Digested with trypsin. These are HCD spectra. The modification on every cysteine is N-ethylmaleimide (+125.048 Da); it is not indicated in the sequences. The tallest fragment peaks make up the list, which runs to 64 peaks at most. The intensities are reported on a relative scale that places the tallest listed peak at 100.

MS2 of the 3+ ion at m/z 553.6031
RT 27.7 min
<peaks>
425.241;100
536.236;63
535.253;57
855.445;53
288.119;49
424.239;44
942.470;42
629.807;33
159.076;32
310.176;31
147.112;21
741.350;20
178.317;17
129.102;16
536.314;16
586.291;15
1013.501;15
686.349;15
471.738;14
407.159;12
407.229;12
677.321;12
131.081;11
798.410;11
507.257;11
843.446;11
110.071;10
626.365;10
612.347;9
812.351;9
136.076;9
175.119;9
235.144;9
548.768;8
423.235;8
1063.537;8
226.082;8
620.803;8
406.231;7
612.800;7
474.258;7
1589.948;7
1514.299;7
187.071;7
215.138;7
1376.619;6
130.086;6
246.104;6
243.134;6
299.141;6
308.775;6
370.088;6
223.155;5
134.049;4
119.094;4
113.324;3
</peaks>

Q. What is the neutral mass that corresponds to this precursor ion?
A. Neutral mass: 1657.787 Da; formula: (m/z − 1.00728) × 3.

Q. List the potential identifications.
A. TGEISGTASGGDSAHALK
ID confidence: high

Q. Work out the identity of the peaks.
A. 110.071: Imm-H, 129.102: y1-H2O, 130.086: y1-NH3, 131.081: a2, 147.112: y1, 159.076: b2, 288.119: b3, 471.738: y10^2, 507.257: y11^2, 548.768: y12-H2O^2, 586.291: y13^2, 620.803: y14-H2O^2, 626.365: y6, 629.807: y14^2, 686.349: y15^2, 798.410: y8, 855.445: y9, 942.470: y10, 1013.501: y11

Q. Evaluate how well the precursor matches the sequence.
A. Since the calculated m/z is 553.6042, the error works out to -2.0 ppm.

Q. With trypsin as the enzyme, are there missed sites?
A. No missed cleavages.

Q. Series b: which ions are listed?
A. b2 and b3.